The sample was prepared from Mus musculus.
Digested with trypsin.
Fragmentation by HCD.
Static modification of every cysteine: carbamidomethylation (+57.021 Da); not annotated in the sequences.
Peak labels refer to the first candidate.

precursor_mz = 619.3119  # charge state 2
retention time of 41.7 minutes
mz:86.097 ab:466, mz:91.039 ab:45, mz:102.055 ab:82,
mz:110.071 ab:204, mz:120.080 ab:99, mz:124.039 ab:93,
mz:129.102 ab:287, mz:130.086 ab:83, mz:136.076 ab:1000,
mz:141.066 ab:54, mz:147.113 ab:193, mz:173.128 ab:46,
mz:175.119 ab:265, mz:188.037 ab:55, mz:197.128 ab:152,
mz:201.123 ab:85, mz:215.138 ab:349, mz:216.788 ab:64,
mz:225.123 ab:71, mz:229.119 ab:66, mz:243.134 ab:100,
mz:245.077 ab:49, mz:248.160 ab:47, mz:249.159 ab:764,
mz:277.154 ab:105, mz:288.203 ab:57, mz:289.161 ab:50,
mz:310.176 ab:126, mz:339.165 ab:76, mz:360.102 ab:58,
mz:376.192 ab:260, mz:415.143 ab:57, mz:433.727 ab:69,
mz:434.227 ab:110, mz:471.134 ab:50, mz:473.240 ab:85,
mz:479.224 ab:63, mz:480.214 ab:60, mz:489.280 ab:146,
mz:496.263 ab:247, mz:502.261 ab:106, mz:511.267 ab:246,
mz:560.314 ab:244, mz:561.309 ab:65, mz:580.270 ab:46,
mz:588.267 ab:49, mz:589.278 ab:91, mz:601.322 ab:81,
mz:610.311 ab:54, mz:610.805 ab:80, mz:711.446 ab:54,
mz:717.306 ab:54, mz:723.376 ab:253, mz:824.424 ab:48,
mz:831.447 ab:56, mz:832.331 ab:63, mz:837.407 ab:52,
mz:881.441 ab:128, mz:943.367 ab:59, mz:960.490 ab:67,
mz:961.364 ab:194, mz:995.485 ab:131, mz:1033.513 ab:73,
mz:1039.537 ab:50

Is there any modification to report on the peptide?
None.

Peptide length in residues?
Its length is 12 residues.

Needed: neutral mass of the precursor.
1236.609 Da, i.e. (m/z − 1.00728) × 2.

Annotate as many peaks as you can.
y1 +R 175.119
y3 +GG 289.161
y4 +S 376.192
y5 +I 489.280
y6 +A 560.314
y7 +Y 723.376
y8 +T 824.424
y9 +G 881.441
y10 +N 995.485
b2 +EL 243.134
b2-H2O 225.123
b3-H2O 339.165
a1 102.055
a2 215.138
prec-H2O++ 610.311
int. IS-CO 173.128
int. IS 201.123
Imm-L/I 86.097
Imm-Y 136.076

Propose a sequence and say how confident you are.
ELNGTYAISGGR
How sure: 99%

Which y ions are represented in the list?
y1, y3, y4, y5, y6, y7, y8, y9 and y10.